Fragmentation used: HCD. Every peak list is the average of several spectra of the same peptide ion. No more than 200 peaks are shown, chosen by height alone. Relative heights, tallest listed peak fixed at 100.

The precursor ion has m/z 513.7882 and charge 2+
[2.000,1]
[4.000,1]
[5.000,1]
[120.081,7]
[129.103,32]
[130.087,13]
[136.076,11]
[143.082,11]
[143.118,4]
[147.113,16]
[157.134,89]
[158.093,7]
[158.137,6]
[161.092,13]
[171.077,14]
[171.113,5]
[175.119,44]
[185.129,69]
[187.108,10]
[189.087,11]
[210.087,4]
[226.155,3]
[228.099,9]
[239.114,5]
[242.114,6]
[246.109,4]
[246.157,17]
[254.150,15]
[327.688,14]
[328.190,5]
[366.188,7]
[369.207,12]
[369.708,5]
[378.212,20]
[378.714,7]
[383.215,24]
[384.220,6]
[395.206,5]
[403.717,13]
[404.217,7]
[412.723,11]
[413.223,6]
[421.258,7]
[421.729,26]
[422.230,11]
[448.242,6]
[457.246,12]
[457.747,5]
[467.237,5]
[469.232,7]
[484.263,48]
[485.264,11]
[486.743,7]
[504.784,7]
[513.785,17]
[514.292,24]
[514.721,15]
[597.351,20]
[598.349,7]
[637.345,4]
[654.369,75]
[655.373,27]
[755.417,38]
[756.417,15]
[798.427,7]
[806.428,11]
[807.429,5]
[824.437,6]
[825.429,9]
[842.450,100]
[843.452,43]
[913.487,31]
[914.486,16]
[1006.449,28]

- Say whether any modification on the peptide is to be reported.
  No reportable modification.

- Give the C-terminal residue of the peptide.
  R (arginine).

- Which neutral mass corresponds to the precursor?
  1025.562 Da, calculated as (m/z − 1.00728) × 2.

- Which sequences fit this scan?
  1. LASTGLTHAR, 0.99

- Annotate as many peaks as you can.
  175.119 y1, 246.157 y2, 383.215 y3, 484.263 y4, 597.351 y5, 654.369 y6, 327.688 y6 2+, 755.417 y7, 378.212 y7 2+, 842.450 y8, 421.729 y8 2+, 913.487 y9, 457.246 y9 2+, 185.129 b2, 158.093 y1-NH3, 366.188 y3-NH3, 467.237 y4-NH3, 637.345 y6-NH3, 369.207 y7-H2O 2+, 824.437 y8-H2O, 825.429 y8-NH3, 412.723 y8-H2O 2+, 448.242 y9-H2O 2+, 254.150 b3-H2O, 157.134 a2, 504.784 precursor-H2O 2+, 513.785 precursor 2+, 143.118 internal-GL-CO, 161.092 internal-ST-CO, 171.077 internal-ST-H2O, 171.113 internal-GL, 189.087 internal-ST, 228.099 internal-STG-H2O, 239.114 internal-TH, 246.109 internal-STG, 158.137 a2 isotope, 328.190 y6 2+ isotope, 369.708 y7-H2O 2+ isotope, 378.714 y7 2+ isotope, 384.220 y3 isotope, 413.223 y8-H2O 2+ isotope, 422.230 y8 2+ isotope, 457.747 y9 2+ isotope, 485.264 y4 isotope, 598.349 y5 isotope, 655.373 y6 isotope, 756.417 y7 isotope, 843.452 y8 isotope, 914.486 y9 isotope

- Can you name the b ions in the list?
  b2.

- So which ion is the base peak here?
  That peak, m/z 842.450, is y8: the last 8 residues (STGLTHAR), charge 1+.

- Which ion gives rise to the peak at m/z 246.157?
  m/z 246.157 is assigned as y2, that is, the last 2 residues (AR), charge 1+.